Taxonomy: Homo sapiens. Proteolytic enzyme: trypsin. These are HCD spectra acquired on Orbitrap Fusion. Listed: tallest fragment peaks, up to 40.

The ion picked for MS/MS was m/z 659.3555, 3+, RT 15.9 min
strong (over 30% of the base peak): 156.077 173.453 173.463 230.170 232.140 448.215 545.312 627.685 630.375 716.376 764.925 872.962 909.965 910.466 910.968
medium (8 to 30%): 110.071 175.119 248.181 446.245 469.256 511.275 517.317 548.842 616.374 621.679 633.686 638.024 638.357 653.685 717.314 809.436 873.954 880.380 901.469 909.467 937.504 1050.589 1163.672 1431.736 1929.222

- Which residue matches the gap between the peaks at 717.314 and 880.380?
  A difference of 163.066 is observed; it matches tyrosine (Y), residue mass 163.063.

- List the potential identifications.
  (tmt)-ESVPPK(tmt)YPGDSEGR
How sure: near certain, 99%

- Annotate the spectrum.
  175.119: y(1), 230.170: intact tag, 232.140: y(2), 446.245: b(2), 448.215: y(4), 517.317: a(3), 545.312: b(3), 548.842: b(6)++, 630.375: b(7)++, 653.685: prec-NH3+++, 716.376: y(11)++, 717.314: y(7), 764.925: b(10)++, 872.962: b(12)++, 880.380: y(8), 901.469: b(13)++, 1431.736: y(11)

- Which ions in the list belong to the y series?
  y1, y2, y4, y7, y8 and y11.